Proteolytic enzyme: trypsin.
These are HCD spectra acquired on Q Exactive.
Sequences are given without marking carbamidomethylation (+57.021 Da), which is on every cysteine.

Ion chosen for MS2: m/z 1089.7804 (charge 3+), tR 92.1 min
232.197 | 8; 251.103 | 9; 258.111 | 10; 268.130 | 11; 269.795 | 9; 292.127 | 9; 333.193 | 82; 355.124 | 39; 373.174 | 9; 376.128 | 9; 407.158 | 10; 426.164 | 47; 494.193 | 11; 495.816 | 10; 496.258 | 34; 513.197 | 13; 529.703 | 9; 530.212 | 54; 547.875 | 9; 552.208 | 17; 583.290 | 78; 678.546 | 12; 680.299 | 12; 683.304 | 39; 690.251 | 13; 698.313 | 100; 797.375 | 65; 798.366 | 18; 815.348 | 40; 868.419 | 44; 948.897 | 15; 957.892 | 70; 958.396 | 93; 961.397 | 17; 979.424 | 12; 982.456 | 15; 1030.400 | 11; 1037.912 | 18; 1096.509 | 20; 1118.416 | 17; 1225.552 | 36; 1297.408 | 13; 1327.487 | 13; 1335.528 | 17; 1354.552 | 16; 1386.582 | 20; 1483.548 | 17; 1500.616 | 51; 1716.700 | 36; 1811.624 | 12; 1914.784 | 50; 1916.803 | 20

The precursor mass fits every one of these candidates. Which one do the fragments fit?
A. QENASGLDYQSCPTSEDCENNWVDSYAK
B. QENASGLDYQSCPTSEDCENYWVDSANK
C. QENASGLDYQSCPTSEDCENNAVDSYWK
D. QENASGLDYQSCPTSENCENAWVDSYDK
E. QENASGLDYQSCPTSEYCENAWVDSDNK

C, that is, QENASGLDYQSCPTSEDCENNAVDSYWK. Matches among the b and y ions: 12 for A, 11 for B, 17 for C, 9 for D and 8 for E.

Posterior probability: 99%
Identified fragments: internal-SY at 251.103, b2 at 258.111, internal-YQ at 292.127, y2 at 333.193, b3-NH3 at 355.124, internal-SGLD at 373.174, internal-QSC at 376.128, internal-DYQ at 407.158, b4-NH3 at 426.164, internal-DYQS at 494.193, y3 at 496.258, b5-NH3 at 513.197, b5 at 530.212, internal-DSYW at 552.208, y4 at 583.290, y5-H2O at 680.299, b7-NH3 at 683.304, y5 at 698.313, y6 at 797.375, b8 at 815.348, y7 at 868.419, y16-H2O^2 at 948.897, y16^2 at 957.892, y16^2 isotope at 958.396, b9-NH3 at 961.397, y8 at 982.456, y17^2 at 1037.912, y9 at 1096.509, y10 at 1225.552, b12-H2O at 1335.528, y12 at 1500.616, y14 at 1716.700, y16 at 1914.784